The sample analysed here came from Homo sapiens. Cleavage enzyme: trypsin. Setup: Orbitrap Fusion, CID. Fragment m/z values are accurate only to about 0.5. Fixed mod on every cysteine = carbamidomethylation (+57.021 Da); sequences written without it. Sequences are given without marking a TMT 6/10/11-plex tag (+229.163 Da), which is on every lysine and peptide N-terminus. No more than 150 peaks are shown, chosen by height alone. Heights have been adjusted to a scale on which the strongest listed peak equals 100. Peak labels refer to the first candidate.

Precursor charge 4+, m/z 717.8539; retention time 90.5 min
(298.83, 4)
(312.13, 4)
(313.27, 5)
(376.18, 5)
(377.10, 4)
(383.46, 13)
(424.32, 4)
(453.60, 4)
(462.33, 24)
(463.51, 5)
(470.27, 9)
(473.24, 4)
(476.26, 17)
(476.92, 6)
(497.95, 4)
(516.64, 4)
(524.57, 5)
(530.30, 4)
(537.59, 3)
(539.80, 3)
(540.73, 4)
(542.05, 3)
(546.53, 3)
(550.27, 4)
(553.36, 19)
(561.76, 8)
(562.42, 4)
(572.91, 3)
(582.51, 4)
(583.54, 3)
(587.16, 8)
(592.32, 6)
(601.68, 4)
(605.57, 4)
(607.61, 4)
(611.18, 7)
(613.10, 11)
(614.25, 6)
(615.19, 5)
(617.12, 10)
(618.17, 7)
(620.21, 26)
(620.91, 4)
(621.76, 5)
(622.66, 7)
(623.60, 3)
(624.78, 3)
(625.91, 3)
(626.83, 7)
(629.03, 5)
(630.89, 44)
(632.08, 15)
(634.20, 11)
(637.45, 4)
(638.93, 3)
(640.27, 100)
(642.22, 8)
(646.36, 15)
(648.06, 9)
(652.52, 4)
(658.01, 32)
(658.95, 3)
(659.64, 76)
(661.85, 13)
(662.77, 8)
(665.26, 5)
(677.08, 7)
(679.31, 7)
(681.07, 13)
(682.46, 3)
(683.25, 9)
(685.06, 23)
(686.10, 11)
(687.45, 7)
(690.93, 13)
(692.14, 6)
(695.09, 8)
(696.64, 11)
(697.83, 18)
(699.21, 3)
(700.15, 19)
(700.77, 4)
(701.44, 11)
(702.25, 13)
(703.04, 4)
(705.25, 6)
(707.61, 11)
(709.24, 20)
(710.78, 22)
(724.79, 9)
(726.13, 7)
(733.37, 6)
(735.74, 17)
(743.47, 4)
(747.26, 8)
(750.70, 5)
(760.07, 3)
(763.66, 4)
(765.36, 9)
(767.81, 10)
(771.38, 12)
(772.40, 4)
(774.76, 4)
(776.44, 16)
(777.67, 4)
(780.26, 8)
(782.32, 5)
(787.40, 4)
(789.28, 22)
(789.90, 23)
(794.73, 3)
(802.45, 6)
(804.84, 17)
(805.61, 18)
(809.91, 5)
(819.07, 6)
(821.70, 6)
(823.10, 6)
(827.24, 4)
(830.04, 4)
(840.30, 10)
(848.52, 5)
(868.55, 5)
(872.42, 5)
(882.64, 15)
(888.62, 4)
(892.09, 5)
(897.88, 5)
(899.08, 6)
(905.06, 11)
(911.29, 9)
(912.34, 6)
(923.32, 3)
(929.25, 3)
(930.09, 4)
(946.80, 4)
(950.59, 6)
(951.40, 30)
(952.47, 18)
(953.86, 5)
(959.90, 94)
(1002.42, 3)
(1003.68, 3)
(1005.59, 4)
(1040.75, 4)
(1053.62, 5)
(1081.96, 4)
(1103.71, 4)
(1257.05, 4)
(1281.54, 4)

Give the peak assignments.
m/z 709.24: y6
m/z 630.89: y11^2+
m/z 659.64: y12^2+
m/z 724.79: y13^2+
m/z 789.28: y14^2+
m/z 882.64: y15^2+
m/z 911.29: y16^2+
m/z 959.90: y17^2+
m/z 640.27: y17^3+
m/z 424.32: b2
m/z 765.36: b5
m/z 383.46: b5^2+
m/z 951.40: b6
m/z 476.26: b6^2+
m/z 553.36: b8^2+
m/z 646.36: b9^2+
m/z 710.78: b10^2+
m/z 776.44: b11^2+
m/z 804.84: b12^2+
m/z 952.47: b6 13C

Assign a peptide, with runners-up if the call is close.
#1 HGHFGWPGWEMGPPGNWSPRPPR (99%)

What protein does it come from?
Sequestosome-1 (SQSTM1, Q13501), residues 190 to 212.

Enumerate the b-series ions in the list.
b2, b5, b6, b8, b9, b10, b11 and b12.